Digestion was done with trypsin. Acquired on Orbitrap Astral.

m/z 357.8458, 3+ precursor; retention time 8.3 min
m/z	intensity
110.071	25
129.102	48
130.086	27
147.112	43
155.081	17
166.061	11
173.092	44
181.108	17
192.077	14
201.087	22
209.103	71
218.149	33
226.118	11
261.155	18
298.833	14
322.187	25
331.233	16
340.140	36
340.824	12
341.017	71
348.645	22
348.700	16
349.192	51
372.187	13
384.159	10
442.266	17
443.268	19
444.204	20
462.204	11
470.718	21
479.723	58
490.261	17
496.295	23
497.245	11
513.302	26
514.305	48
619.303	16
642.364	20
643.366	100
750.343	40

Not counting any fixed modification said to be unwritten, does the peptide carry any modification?
No modifications to list.

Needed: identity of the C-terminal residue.
Lysine, written K.

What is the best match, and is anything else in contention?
{"LAHMETQNK": "99%"}

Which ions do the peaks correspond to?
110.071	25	imm(H)
129.102	48	y1-H2O
130.086	27	y1-NH3
147.112	43	y1
155.081	17	unassigned
166.061	11	unassigned
173.092	44	unassigned
181.108	17	unassigned
192.077	14	unassigned
201.087	22	unassigned
209.103	71	unassigned
218.149	33	unassigned
226.118	11	unassigned
261.155	18	y2
298.833	14	unassigned
322.187	25	b3
331.233	16	unassigned
340.140	36	unassigned
340.824	12	unassigned
341.017	71	unassigned
348.645	22	unassigned
348.700	16	unassigned
349.192	51	unassigned
372.187	13	y3-NH3
384.159	10	unassigned
442.266	17	unassigned
443.268	19	unassigned
444.204	20	y7++
462.204	11	unassigned
470.718	21	y8-H2O++
479.723	58	y8++
490.261	17	y4
496.295	23	unassigned
497.245	11	unassigned
513.302	26	unassigned
514.305	48	unassigned
619.303	16	y5
642.364	20	unassigned
643.366	100	unassigned
750.343	40	y6

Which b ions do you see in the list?
b3.

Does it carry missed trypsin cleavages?
None present.